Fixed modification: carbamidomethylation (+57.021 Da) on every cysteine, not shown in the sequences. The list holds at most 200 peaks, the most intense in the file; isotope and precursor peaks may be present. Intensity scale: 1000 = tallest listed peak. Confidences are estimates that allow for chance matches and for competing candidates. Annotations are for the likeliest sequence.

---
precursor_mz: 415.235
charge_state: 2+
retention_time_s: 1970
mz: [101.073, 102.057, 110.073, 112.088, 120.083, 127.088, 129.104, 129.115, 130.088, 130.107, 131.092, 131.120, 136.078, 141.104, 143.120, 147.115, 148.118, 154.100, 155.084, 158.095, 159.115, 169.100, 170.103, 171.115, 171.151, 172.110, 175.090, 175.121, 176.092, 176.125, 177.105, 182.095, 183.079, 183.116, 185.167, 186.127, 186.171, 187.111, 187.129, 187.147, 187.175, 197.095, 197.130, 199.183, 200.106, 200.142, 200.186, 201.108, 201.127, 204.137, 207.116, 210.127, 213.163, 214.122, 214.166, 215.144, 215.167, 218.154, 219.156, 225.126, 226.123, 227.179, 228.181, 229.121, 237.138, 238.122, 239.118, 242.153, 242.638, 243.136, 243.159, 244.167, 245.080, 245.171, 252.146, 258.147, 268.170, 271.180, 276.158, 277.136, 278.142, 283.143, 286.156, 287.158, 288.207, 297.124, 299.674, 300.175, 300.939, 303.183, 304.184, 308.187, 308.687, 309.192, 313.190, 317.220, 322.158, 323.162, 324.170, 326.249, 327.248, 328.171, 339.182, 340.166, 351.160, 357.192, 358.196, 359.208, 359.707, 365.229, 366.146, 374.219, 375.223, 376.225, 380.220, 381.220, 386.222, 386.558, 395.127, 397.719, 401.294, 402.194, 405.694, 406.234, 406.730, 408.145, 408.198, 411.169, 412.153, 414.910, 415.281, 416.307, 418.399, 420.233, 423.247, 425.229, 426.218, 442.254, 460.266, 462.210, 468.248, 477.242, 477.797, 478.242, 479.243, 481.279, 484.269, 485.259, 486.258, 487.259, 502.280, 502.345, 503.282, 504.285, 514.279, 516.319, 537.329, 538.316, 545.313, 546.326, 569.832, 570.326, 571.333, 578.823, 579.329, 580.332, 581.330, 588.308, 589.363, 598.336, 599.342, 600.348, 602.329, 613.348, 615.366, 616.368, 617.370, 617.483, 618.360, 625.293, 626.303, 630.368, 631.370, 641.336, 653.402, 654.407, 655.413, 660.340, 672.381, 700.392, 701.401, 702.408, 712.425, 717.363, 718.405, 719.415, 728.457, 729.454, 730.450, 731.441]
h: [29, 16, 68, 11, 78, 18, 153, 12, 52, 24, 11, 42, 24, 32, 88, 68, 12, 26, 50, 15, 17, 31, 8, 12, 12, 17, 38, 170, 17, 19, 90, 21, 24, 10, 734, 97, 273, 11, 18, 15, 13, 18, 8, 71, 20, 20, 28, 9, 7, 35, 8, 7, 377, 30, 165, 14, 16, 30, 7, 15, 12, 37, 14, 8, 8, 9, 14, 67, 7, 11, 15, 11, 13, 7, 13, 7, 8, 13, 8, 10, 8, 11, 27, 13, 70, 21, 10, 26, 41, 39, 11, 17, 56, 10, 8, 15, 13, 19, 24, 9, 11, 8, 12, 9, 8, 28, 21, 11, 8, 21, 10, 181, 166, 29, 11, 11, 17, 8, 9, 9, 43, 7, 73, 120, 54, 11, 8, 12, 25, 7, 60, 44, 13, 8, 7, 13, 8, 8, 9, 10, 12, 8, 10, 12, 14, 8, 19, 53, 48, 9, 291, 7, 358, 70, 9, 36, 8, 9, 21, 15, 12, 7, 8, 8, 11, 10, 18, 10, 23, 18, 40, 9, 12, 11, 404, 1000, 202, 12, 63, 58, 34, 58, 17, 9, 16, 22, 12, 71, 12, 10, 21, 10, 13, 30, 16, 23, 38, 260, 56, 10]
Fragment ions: 101.073 is a1, 112.088 is imm(R-NH3), 129.115 is imm(R), 158.095 is y1-NH3, 172.110 is a2, 175.121 is y1, 176.125 is y1+i, 182.095 is b2-H2O, 183.079 is b2-NH3, 200.106 is b2, 271.180 is y2-NH3, 286.156 is a3, 287.158 is a3+i, 288.207 is y2, 297.124 is b3-NH3, 401.294 is y3, 406.234 is precursor-H2O(2+), 411.169 is b4-H2O, 412.153 is b4-NH3, 516.319 is y4, 613.348 is y5-NH3, 630.368 is y5, 631.370 is y5+i, 701.401 is y6, 702.408 is y6+i
Peptide call: QANDILR
Posterior probability: 0.90
Modifications: none
Elemental formula: C34H60N12O12
Explained intensity: 9%
Backbone bonds with an ion: 6 of 6
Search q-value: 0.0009
Measured neutral mass: 828.455 Da

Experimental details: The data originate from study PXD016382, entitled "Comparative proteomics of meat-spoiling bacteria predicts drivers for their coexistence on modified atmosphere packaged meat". Proteins were subjected to digestion with trypsin. Which instrument and fragmentation? Q Exactive HF-X and HCD.